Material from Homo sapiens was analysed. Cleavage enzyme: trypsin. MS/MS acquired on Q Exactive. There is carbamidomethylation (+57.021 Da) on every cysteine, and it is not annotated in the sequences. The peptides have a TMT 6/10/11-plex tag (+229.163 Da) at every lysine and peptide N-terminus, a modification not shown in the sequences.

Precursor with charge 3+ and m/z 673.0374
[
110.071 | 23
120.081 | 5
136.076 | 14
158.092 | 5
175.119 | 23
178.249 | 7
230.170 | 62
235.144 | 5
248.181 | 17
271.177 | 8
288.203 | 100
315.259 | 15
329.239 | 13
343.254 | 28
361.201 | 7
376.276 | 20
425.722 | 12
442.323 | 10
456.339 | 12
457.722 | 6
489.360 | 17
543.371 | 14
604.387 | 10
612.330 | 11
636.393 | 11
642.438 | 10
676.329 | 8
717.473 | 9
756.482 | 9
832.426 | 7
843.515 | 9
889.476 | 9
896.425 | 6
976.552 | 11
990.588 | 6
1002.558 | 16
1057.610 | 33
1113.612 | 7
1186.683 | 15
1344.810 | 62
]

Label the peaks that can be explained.
y1+ +K = 376.276, y2+ +I = 489.360, y3+ +D = 604.387, y4+ +L = 717.473, y6+ +CL = 990.588, b4+ = 676.329, b6++ +HT = 457.722, b4-CH4SO+ = 612.330, b6-H2O+ = 896.425, imm. H = 110.071, intact tag = 230.170

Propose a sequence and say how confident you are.
1. QNGM[Oxidation]HTLCLLDIK (99%)